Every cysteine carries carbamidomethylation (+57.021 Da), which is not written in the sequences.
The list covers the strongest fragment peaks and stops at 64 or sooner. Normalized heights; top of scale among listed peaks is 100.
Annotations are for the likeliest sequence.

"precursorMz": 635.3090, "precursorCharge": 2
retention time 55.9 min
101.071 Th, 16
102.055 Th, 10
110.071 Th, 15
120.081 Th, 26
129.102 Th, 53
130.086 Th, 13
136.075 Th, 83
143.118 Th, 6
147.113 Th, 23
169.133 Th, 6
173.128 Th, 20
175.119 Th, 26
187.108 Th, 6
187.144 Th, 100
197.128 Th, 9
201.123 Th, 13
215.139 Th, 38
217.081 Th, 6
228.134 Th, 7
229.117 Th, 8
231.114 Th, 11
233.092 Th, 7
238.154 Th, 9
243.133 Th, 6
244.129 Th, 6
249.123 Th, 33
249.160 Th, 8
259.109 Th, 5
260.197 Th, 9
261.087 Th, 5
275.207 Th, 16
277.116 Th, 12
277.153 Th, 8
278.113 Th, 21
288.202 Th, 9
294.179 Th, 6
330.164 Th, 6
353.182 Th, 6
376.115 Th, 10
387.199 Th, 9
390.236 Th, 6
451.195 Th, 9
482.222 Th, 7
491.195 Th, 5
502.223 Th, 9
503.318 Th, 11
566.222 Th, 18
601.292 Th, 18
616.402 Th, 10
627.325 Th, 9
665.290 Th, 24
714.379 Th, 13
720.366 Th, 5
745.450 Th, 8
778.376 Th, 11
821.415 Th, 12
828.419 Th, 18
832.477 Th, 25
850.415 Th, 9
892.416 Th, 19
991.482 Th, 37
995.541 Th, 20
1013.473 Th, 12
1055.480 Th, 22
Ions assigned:
- y1, 175.119
- y3, 451.195
- y4, 566.222
- y5, 665.290
- y6, 778.376
- y7, 892.416
- y8, 1055.480
- b2, 215.139
- y3-CH4SO, 387.199
- y4-CH4SO, 502.223
- y5-CH4SO, 601.292
- y6-CH4SO, 714.379
- y7-CH4SO, 828.419
- y8-CH4SO, 991.482
- b2-H2O, 197.128
- a2, 187.144
- E immonium, 102.055
- Y immonium, 136.075
Proposed sequence: TIYNLVDM(+15.99)ER [very high]
PTMs: oxidation on M8
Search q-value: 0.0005
Organism: Homo sapiens
Measured neutral mass: 1268.603 Da

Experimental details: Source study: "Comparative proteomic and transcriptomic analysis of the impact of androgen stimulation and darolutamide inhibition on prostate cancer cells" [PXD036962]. Taxonomy: Homo sapiens. Experimental condition: strain: VCaP; material: prostate cancer cell line. The digesting enzyme was trypsin. Recorded with HCD fragmentation (instrument: Q Exactive Plus).